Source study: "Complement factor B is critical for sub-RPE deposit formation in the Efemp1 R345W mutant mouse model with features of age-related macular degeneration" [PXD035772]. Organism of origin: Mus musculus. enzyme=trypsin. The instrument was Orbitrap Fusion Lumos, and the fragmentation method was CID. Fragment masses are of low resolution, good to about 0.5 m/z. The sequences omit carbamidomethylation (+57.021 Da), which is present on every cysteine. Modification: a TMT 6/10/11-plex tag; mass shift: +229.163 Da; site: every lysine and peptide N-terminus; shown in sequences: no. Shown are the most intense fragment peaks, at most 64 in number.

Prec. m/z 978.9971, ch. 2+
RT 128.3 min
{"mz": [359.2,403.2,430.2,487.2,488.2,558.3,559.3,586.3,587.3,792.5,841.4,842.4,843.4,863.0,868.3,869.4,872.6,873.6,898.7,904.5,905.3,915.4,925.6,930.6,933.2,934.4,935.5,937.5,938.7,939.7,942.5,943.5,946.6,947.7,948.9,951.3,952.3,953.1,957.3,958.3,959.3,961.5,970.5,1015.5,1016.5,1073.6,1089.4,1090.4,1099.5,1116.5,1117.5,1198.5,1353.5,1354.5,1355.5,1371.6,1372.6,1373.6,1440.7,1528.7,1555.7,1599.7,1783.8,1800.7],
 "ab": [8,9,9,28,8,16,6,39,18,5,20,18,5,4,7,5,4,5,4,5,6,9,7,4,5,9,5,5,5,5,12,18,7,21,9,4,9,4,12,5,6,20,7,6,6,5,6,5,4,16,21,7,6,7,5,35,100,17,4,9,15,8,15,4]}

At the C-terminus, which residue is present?
Arginine, R.

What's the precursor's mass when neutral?
1955.980 Da = 2 × (m/z − 1.00728).

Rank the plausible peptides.
EAGVPGQFTPPEDLDR, very strong, 99%

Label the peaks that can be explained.
m/z 403.2: y(3)
m/z 841.4: y(7)
m/z 942.5: y(8)
m/z 1089.4: y(9)
m/z 1371.6: y(12)
m/z 359.2: b(1)
m/z 430.2: b(2)
m/z 487.2: b(3)
m/z 586.3: b(4)
m/z 868.3: b(7)
m/z 1015.5: b(8)
m/z 1116.5: b(9)
m/z 1353.5: y(12)-H2O
m/z 1354.5: y(12)-NH3
m/z 1099.5: b(9)-NH3
m/z 558.3: a(4)
m/z 488.2: b(3) isotope
m/z 587.3: b(4) isotope
m/z 1090.4: y(9) isotope
m/z 1355.5: y(12)-NH3 isotope

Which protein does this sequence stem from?
2-(3-amino-3-carboxypropyl)histidine synthase subunit 2 (Dph2, Q9CR25), residues 16 to 31.

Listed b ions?
b1, b2, b3, b4, b7, b8 and b9.

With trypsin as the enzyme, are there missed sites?
None present.